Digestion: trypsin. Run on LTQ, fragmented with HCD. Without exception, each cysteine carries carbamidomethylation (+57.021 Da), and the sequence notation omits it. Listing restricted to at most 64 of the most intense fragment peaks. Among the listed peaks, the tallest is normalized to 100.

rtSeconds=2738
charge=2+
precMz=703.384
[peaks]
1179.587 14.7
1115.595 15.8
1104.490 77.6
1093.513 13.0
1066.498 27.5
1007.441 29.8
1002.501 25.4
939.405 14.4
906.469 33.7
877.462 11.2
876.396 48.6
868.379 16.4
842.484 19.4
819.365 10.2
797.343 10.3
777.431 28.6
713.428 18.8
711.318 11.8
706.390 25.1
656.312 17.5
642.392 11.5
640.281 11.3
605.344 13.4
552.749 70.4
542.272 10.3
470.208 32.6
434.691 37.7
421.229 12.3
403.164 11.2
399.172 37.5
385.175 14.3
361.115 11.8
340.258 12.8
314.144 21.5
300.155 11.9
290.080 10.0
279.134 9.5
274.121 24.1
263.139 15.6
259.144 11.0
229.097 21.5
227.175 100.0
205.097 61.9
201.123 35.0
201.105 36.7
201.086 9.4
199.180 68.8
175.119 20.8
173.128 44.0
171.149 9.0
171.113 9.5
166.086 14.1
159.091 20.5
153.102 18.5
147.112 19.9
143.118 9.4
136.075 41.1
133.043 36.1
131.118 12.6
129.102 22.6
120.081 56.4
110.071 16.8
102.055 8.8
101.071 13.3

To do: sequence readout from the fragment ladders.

Precursor (2+) at m/z 703.384: neutral mass 1404.753 Da.

y ladder, starting at 19.018 for water plus a proton, read from the C-terminus:
y1 175.119: +156.101 = R
y(n) 605.344: +430.225 = an unassigned stretch
y(n) 706.390: +101.046 = T
y(n) 777.431: +71.041 = A
y(n) 906.469: +129.038 = E
y(n) 1066.498: +160.029 = C(+57.02)
y(n) 1179.587: +113.089 = L/I
Interval from the last y ion to the full peptide (MH+): 226.17 = a gap consistent with L/I + L/I

Starting from a proton (1.007), the b series reads from the N-terminus:
b2 227.175: +226.168 = a gap consistent with L/I + L/I
b3 340.258: +113.083 = L/I

The steps fix [gap 226.168]LCEAT[gap 430.225]R, where a mass stands for residues that they leave open. I and L are not distinguished.

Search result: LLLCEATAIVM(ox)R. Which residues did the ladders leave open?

226.168 = LL (calculated 226.168)
430.225 = AIVM(ox) (calculated 430.225)
Calculated mass 1404.747 Da; observed 1404.753 Da.

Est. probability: 99%
Labelled peaks:
- y1, 175.119
- y5, 605.344
- y6, 706.390
- y7, 777.431
- y8, 906.469
- y9, 1066.498
- y10, 1179.587
- b2, 227.175
- b3, 340.258
- y6-CH4SO, 642.392
- y7-CH4SO, 713.428
- y9-CH4SO, 1002.501
- a2, 199.180
- CEA internal, 361.115
- LCE internal, 403.164
- immonium E, 102.055
- immonium C(cam), 133.043